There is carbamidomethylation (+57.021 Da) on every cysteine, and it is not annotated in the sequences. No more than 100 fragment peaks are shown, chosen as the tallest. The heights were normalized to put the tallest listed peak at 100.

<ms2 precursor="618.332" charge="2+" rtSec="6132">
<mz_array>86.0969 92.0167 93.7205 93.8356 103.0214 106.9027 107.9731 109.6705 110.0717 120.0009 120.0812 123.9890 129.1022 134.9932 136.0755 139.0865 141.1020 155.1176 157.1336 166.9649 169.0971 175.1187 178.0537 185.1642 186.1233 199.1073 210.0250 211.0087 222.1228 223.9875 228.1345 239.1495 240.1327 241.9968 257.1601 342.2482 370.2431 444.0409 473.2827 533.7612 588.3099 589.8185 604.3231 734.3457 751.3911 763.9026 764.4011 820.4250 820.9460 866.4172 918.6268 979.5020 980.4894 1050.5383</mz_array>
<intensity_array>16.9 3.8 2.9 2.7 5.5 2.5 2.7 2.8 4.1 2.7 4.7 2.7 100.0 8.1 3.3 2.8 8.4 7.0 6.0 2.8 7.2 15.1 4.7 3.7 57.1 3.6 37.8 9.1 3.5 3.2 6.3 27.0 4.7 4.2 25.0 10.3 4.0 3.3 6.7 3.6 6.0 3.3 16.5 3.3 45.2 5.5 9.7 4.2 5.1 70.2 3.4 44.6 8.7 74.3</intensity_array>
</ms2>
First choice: GKAIDFMNALR, probability 99%
Monoisotopic mass: 1234.6492 Da; Share of listed intensity explained: 59%; Observed mass: 1234.649 Da
Marked peaks: 1050.5383: y9, 866.4172: y7, 186.1233: b2, 751.3911: y6, 979.5020: y8, 239.1495: b3-H2O, 257.1601: b3, 86.0969: immonium L/I, 604.3231: y5, 175.1187: y1, 342.2482: a4, 169.0971: b2-NH3, 473.2827: y4, 240.1327: b3-NH3, 120.0812: immonium F, 370.2431: b4, 589.8185: y10++

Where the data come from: Organisms in this study: Leishmania tarentolae and Trypanosoma cruzi cruzi. The protein sample was treated with trypsin for digestion. Mass spectrometer: Q Exactive.